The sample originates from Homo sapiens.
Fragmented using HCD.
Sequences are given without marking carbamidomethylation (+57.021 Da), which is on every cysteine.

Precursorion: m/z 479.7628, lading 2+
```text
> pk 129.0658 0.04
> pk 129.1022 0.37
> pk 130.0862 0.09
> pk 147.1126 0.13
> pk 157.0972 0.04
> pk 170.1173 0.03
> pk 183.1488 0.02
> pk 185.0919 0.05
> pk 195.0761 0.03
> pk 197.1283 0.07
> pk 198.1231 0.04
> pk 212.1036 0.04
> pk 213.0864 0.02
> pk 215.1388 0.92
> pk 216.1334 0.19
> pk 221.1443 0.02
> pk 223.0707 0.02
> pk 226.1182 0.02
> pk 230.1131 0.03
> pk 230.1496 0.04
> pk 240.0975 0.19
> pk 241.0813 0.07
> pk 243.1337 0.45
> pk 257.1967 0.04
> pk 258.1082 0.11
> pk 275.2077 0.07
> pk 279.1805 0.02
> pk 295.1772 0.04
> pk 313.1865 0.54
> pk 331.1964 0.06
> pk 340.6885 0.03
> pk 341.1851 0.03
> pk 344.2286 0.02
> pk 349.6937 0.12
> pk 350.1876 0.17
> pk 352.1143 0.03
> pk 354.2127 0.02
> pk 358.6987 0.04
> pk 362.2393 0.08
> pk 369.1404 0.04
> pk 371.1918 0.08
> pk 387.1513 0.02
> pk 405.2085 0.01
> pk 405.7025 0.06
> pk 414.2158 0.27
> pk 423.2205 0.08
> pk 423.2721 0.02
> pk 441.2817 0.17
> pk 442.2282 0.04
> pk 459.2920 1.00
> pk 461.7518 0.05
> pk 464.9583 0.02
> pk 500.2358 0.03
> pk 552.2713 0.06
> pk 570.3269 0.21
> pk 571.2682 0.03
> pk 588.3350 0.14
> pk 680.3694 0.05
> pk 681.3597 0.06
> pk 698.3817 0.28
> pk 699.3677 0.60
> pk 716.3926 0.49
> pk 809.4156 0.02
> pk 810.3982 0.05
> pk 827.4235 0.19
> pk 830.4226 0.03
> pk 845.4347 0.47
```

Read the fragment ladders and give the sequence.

In neutral form, the 2+ precursor at m/z 479.7628 has a mass of 957.511 Da.

y series, reading in from the C-terminus, initial value water plus a proton (19.018):
y1 147.1126: +128.0948 = K
y2 275.2077: +128.0951 = K
y3 362.2393: +87.0316 = S
y4 459.2920: +97.0527 = P
y5 588.3350: +129.0430 = E
y6 716.3926: +128.0576 = Q
y7 845.4347: +129.0421 = E
From the last y ion to the intact peptide (MH+): 113.08 = L/I

b ladder as read from the N-terminus, with a proton (1.007) as the base:
b2 243.1337: +242.1264 = a gap consistent with E + L/I, or K + N
b3 371.1918: +128.0581 = Q
b4 500.2358: +129.0440 = E

Peptide match IEQEPSKK; calc. mass 957.513 Da. Telling L from I takes more than these masses.

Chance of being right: 0.99
Annotation: 129.1022 is y1-H2O, 130.0862 is y1-NH3, 147.1126 is y1, 157.0972 is internal PS-CO, 185.0919 is internal PS, 198.1231 is internal SK-H2O, 215.1388 is a2, 216.1334 is internal SK, 221.1443 is y4-H2O²⁺, 230.1131 is internal EQ-CO, 230.1496 is y4²⁺, 240.0975 is internal EQ-H2O, 243.1337 is b2, 257.1967 is y2-H2O, 258.1082 is internal EQ, 275.2077 is y2, 295.1772 is internal PSK-H2O, 313.1865 is internal PSK, 344.2286 is y3-H2O, 349.6937 is y6-H2O²⁺, 350.1876 is y6-NH3²⁺, 358.6987 is y6²⁺, 362.2393 is y3, 369.1404 is internal EQE-H2O, 371.1918 is b3, 387.1513 is internal EQE, 414.2158 is y7-H2O²⁺, 423.2205 is y7²⁺, 441.2817 is y4-H2O, 442.2282 is internal EPSK, 459.2920 is y4, 500.2358 is b4, 570.3269 is y5-H2O, 588.3350 is y5, 698.3817 is y6-H2O, 699.3677 is y6-NH3, 716.3926 is y6, 827.4235 is y7-H2O, 845.4347 is y7